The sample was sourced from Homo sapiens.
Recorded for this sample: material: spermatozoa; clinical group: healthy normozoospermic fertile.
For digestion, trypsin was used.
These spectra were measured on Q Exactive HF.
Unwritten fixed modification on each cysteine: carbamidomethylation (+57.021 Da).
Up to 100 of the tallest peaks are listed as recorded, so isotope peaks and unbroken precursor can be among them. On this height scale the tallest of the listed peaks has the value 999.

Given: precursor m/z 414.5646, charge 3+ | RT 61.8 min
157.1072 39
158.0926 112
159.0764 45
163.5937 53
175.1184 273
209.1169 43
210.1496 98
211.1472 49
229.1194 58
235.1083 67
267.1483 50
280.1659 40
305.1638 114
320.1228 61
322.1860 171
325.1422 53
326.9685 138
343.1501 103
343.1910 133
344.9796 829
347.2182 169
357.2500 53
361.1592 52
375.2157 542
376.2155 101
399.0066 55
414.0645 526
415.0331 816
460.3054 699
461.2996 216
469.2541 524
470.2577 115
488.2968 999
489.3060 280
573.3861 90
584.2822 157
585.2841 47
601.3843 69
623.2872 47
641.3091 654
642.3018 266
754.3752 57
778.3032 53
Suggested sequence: RFALLGDFFR 0.99
Modified residues: none
Chemical formula: C60H88N16O13
Error: +0.2 ppm
Intensity explained: 55%
Organism: Homo sapiens
Interpreted peaks: y1 = 175.1184; y2 = 322.1860; y3 = 469.2541; y4 = 584.2822; y5 = 641.3091; b3 = 375.2157; b4 = 488.2968; b5 = 601.3843; y1-18 = 157.1072; y1-17 = 158.0926; y2-17 = 305.1638; y5-18 = 623.2872; a3 = 347.2182; a4 = 460.3054; a5 = 573.3861; internal-GDF = 320.1228; b3 isotope = 376.2155; y3 isotope = 470.2577; y4 isotope = 585.2841